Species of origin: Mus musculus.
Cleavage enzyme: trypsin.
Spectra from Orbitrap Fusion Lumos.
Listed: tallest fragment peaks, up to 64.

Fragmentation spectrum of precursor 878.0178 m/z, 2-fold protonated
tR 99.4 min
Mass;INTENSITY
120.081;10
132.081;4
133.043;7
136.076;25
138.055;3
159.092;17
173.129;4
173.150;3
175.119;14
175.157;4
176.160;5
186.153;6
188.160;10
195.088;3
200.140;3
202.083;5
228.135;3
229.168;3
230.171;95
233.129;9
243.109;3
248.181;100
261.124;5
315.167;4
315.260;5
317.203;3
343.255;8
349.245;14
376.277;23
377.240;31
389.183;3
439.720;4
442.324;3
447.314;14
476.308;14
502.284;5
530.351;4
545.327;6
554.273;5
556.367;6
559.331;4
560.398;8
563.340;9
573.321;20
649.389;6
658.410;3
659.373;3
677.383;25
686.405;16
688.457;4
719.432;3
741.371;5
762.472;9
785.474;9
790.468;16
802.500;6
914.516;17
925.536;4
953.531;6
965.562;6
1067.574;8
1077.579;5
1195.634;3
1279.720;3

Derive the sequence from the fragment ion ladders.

Precursor m/z = 878.0178, charge = 2+, neutral mass = 1754.021 Da.

y ions in order from the C-terminus, measured from water plus a proton (19.018):
y1 376.277: +357.259 = K(+229.16)
y2 447.314: +71.037 = A
y3 560.398: +113.084 = L/I
y4 688.457: +128.059 = Q
y5 802.500: +114.043 = N
y6 965.562: +163.062 = Y
y? 1279.720: +314.158 = a gap, not read here
Remainder from the last y ion to MH+: 475.31 = a gap that could be F + V, after taking off the terminal +229.16

b ladder (N-terminus first), start = proton (1.007):
b1 377.240: +376.233 = F with the terminal +229.16
b2 476.308: +99.068 = V
b3 563.340: +87.032 = S
b4 677.383: +114.043 = N
b5 790.468: +113.085 = L/I
b6 953.531: +163.063 = Y
b7 1067.574: +114.043 = N
b8 1195.634: +128.060 = Q
From the last b ion to the whole peptide (MH+ - H2O): 541.38 = a gap, not read here

The peptide assignment is [+229.1629]-FVSNLYNQLAK[+229.1629], for which the calculated mass is 1754.013 Da. These steps cannot tell L from I.

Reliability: 0.99
Peak labels: 120.081 -> F immonium, 136.076 -> Y immonium, 230.171 -> tag ion, 315.167 -> int(SNL), 349.245 -> a1, 376.277 -> y1, 377.240 -> b1, 447.314 -> y2, 476.308 -> b2, 545.327 -> b3-H2O, 560.398 -> y3, 563.340 -> b3, 649.389 -> a4, 659.373 -> b4-H2O, 677.383 -> b4, 688.457 -> y4, 762.472 -> a5, 785.474 -> y5-NH3, 790.468 -> b5, 802.500 -> y5, 925.536 -> a6, 953.531 -> b6, 965.562 -> y6, 1067.574 -> b7, 1195.634 -> b8, 1279.720 -> y9